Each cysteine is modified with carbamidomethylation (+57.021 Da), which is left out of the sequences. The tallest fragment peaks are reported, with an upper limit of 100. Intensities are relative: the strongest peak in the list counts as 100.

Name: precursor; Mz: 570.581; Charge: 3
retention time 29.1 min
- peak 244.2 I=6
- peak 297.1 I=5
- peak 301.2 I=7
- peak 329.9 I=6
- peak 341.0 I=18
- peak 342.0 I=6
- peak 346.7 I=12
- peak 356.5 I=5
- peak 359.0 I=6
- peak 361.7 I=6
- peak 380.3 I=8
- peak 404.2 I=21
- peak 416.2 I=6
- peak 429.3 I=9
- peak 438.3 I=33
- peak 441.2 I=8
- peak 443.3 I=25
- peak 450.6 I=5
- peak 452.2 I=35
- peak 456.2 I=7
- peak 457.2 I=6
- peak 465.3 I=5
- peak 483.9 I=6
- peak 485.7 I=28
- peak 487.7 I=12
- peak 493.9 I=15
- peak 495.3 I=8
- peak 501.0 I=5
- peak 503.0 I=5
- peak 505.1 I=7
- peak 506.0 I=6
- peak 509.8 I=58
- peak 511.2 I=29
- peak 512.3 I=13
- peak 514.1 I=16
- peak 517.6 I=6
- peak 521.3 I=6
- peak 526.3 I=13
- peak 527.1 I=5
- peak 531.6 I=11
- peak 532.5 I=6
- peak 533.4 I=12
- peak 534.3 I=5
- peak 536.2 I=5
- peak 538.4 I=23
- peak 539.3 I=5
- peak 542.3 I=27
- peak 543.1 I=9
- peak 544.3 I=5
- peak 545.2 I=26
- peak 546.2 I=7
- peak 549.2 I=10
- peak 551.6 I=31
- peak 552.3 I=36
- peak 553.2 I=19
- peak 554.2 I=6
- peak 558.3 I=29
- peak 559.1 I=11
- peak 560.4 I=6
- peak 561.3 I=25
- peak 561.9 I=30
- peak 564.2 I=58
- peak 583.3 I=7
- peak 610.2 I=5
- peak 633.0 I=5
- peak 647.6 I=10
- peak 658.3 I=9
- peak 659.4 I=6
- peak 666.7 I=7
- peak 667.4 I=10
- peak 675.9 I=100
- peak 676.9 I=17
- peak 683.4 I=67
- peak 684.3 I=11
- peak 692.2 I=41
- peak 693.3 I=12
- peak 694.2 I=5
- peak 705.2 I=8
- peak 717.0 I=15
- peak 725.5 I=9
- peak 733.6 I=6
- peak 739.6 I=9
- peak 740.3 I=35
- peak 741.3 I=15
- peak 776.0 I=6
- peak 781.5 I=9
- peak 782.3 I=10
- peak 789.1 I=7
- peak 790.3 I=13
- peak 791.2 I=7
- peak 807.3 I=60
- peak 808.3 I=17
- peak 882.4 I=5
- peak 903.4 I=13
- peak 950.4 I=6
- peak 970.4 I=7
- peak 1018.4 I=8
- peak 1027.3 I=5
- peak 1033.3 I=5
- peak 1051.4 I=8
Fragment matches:
y2	244.2
y3	301.2
y6 2+	346.7
y7 2+	404.2
y4	416.2
b8-H2O 2+	443.3
b8 2+	452.2
y8 2+	485.7
b9 2+	509.8
y9 2+	514.1
y5	545.2
y5 isotope	546.2
y10-H2O 2+	561.9
b10 2+	583.3
y6	692.2
y6 isotope	693.3
b12 2+	705.2
b7	740.3
b7 isotope	741.3
b14 2+	782.3
y7-NH3	790.3
y7-NH3 isotope	791.2
y7	807.3
y7 isotope	808.3
b8	903.4
y8	970.4
b9	1018.4
y9	1027.3
Match: TSHEDIGYDFEDGPK
Confidence: 99%
PTMs: none | Intensity explained: 36% | Bond coverage: 9 of 14 | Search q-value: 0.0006 | Precursor neutral mass: 1708.721 Da | Cleavage: one end was not made by the enzyme | Residues whose order the peaks leave open: T1-I6

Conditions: Instrument: Orbitrap Fusion ETD (fragmentation by CID). MS2 resolution: low (0.5 m/z tolerance). Origin: chemical peptide synthesis.